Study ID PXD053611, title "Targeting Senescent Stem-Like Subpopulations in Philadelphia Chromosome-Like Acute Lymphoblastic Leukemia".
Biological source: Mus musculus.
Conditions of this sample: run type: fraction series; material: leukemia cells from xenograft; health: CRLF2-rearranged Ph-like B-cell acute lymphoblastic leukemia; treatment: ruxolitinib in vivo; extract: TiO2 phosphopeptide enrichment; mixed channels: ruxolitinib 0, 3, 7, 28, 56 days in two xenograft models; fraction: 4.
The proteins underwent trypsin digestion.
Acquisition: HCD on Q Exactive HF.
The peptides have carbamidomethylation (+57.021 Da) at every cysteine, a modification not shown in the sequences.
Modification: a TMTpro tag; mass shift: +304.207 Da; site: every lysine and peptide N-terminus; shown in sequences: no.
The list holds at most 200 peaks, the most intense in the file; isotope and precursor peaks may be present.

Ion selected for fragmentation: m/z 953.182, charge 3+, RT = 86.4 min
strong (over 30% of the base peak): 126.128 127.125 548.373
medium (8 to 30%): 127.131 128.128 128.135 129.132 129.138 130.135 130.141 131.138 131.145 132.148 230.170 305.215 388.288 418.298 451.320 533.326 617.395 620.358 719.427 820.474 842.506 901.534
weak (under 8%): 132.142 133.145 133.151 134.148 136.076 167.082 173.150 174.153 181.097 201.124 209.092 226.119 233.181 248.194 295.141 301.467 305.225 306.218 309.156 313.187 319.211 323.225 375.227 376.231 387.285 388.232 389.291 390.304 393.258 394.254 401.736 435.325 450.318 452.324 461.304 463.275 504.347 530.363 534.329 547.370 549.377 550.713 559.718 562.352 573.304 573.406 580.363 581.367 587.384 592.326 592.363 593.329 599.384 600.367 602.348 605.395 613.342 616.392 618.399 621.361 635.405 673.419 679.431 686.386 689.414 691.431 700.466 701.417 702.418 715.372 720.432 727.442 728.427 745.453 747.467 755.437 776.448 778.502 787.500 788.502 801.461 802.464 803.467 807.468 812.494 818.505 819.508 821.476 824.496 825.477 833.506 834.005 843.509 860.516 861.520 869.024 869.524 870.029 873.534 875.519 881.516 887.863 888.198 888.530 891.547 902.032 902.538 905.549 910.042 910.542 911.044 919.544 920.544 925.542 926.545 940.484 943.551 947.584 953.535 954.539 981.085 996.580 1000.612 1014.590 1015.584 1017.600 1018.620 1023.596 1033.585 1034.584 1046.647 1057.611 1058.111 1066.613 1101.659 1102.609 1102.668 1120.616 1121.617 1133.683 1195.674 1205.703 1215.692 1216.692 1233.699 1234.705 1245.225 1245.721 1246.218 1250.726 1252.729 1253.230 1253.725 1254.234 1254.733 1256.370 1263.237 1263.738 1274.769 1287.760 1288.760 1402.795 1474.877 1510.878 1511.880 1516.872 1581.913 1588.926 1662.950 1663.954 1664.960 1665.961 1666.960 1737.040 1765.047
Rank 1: LDSVTVNSLKAT(ph)PQS(ph)PK (confident)
Formula: C101[13C]21H210N24[15N]6O42P2; Calculated monoisotopic mass: 2856.5221 Da; Intensity explained: 80%; Bond coverage: 15 of 16; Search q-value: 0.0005; From protein: Inner centromere protein (Incenp, Q9WU62); Taxon: Mus musculus; Neutral mass: 2856.524 Da; Order taken from the database: P13-Q14
Identified fragments: tag reporter at 126.13; y2 at 548.37; tag reporter at 127.13; tag reporter at 128.14; tag reporter at 129.13; tag reporter at 127.13; b2 at 533.33; tag reporter at 130.14; y3-H3PO4 at 617.40; whole tag at 305.22; tag reporter at 132.15; tag reporter at 128.13; tag reporter at 129.14; tag reporter at 131.14; y5-H3PO4 at 842.51; tag reporter at 130.14; y1 at 451.32; b4 at 719.43; b3 at 620.36; b1 at 418.30; b6-H2O at 901.53; b5 at 820.47; tag reporter at 131.15; b10²⁺ at 833.51; y2 isotope at 549.38; b5-H2O at 802.46; tag reporter at 132.14; b6 at 919.54; tag reporter at 133.15; b12-H3PO4²⁺ at 910.54; b7 at 1033.59; b12-H3PO4²⁺ isotope at 911.04; a1 at 390.30; tag reporter at 133.15; b11-NH3²⁺ at 860.52; a4 at 691.43; tag reporter at 134.15; y5-H3PO4 isotope at 843.51; b8-H2O at 1102.61; b8 at 1120.62; int KA at 504.35; b9-H2O at 1215.69; b6-H2O isotope at 902.54; b10²⁺ isotope at 834.01; b4 isotope at 720.43; y3-H3PO4 isotope at 618.40; b4-H2O at 701.42; b11²⁺ at 869.02; b2 isotope at 534.33; b3-H2O at 602.35; y5 at 940.48; b9 at 1233.70; b3 isotope at 621.36; b10-H2O²⁺ at 824.50; int NSLK at 747.47; y2-H2O at 530.36; b5 isotope at 821.48; y1 isotope at 452.32; a3 at 592.36; y4-H3PO4 at 745.45; b7 isotope at 1034.58; b8 isotope at 1121.62; b9-H2O isotope at 1216.69; b6 isotope at 920.54; b5-H2O isotope at 803.47; int VT at 201.12; int PQ at 226.12; b9 isotope at 1234.71; a6 at 891.55; b4-H2O isotope at 702.42; b11 at 1737.04; whole tag isotope at 306.22; b11²⁺ 2nd isotope at 870.03; y3 at 715.37; b11²⁺ isotope at 869.52; a9 at 1205.70